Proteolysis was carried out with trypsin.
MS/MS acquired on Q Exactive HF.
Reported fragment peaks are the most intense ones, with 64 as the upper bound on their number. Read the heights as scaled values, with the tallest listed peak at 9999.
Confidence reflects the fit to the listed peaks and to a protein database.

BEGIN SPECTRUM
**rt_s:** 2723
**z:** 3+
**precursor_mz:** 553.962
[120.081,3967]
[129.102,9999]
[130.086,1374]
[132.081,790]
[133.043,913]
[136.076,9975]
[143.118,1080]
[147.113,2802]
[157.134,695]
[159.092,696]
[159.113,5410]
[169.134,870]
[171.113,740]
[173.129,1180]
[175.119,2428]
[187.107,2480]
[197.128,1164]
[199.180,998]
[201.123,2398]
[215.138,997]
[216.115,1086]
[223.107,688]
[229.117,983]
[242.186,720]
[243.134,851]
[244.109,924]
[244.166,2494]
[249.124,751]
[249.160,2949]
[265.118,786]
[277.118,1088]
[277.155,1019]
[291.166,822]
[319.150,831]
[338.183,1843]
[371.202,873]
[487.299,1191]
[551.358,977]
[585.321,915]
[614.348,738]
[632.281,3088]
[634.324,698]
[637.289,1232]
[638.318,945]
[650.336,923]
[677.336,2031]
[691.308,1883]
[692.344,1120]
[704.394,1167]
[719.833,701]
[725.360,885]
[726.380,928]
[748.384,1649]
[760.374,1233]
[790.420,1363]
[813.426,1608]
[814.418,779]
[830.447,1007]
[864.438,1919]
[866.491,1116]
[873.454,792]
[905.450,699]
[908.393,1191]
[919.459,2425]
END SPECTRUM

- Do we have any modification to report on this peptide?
  No modifications to list.

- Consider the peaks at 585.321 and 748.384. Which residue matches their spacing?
  The difference is 163.063, which corresponds to tyrosine (Y), residue mass 163.063.

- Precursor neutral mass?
  Multiplying (m/z − 1.00728) by 3 gives a neutral mass of 1658.864 Da.

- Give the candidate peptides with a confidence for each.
  DLKDLYVSNQISHK
Estimated confidence: firm

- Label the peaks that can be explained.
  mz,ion
147.11,y1
371.20,y3
726.38,y6
813.43,y7
229.12,b2
585.32,b5
748.38,b6
129.10,y1-H2O
130.09,y1-NH3
201.12,a2
338.18,int ISH
136.08,imm(Y)

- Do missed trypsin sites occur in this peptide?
  The enzyme failed to cut after K3, giving a count of 1.

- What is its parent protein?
  J domain-containing protein (A0A7M7QC62), residues 985 to 998 (shared; other genes: 1).

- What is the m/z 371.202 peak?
  You are looking at y3 at m/z 371.202, which corresponds to the last 3 residues (SHK), charge 1+.

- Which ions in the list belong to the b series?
  b2, b5 and b6.